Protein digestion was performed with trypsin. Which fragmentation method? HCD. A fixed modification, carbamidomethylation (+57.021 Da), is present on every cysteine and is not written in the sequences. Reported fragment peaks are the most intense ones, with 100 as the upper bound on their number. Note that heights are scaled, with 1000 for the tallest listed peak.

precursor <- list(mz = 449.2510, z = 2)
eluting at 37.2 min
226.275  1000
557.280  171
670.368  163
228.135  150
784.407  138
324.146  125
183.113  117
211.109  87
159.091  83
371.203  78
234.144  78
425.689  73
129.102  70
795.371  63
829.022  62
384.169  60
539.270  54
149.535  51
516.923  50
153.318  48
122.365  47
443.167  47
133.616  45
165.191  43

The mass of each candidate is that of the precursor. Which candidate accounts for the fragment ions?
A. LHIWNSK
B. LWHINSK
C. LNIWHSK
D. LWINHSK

It is C, LNIWHSK.

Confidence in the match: very strong, 99%
Fragment assignments:
  557.280 y4
  670.368 y5
  228.135 b2
  784.407 y6
  211.109 b2-NH3
  159.091 W immonium
  371.203 y3
  234.144 y2
  129.102 y1-H2O
  539.270 y4-H2O